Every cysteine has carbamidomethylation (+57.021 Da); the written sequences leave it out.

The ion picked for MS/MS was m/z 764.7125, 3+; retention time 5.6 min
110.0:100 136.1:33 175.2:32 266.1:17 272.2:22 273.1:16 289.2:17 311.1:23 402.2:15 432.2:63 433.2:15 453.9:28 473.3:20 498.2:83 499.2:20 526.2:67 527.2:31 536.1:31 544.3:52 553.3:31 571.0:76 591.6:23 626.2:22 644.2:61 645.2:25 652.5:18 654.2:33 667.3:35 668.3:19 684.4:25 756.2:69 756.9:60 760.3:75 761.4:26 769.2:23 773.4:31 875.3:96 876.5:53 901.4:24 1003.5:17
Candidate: GPRPSGDKEEQPLQEPDSGLR (confidence 99%)
Elemental formula: C95H154N30O36; Error: +0.6 ppm; Explained intensity: 28%; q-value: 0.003
Fragment matches: 175.2 y1+ | 311.1 b3+ | 432.2 y4+ | 433.2 y4+ iso1 | 591.6 b11++ | 644.2 y6+ | 645.2 y6+ iso1 | 667.3 b7+ | 668.3 b7+ iso1 | 760.3 b14++ | 773.4 y7+ | 901.4 y8+

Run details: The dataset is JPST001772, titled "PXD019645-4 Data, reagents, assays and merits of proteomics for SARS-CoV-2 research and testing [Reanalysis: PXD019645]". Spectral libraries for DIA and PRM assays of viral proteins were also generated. Cell lysates digested, fractionated, analysed by LC-MS/MS on an Orbitrap Fusion Lumos. Enzyme: trypsin. Acquired on Orbitrap Fusion Lumos. Fragment tolerance: 0.5 m/z.